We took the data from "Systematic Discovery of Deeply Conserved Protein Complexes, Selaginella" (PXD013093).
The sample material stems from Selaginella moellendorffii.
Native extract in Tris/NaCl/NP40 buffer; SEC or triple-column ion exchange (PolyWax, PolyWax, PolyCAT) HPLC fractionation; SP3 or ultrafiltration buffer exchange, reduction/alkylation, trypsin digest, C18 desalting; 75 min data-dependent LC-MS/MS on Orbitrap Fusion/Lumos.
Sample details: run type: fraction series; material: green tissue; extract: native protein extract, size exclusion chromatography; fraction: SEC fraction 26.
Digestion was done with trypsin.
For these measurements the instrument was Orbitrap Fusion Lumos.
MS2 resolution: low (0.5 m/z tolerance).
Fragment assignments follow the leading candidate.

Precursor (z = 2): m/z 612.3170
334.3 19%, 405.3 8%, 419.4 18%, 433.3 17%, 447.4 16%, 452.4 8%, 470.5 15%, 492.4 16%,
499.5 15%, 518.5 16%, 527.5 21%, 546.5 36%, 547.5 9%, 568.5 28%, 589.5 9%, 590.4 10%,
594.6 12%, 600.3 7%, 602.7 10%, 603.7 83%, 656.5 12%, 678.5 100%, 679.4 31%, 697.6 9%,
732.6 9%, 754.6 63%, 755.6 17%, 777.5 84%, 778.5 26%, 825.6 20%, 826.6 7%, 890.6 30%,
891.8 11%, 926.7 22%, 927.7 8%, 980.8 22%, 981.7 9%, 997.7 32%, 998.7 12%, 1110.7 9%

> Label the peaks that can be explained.
* 405.3 = y4
* 492.4 = y5 +S
* 678.5 = y7 +AD
* 777.5 = y8 +V
* 890.6 = y9 +L
* 527.5 = y10(2+) +Y
* 1110.7 = y11 +G
* 334.3 = b3 +IGY
* 447.4 = b4 +L
* 546.5 = b5 +V
* 732.6 = b7 +AD
* 590.4 = y6-NH3
* 419.4 = a4
* 518.5 = a5
* 589.5 = a6 or y6-H2O
* 603.7 = parent-H2O(2+)
* 547.5 = b5 isotope
* 679.4 = y7 isotope
* 778.5 = y8 isotope
* 891.8 = y9 isotope

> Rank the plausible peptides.
IGYLVADSSGNK - 0.99

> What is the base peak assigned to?
That peak, m/z 678.5, is y7: the last 7 residues (ADSSGNK), charge 1+.

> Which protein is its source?
LamG-like jellyroll fold domain-containing protein (SELMODRAFT_413618, D8RQV3), residues 49 to 60 (other genes whose proteins hold it: 4).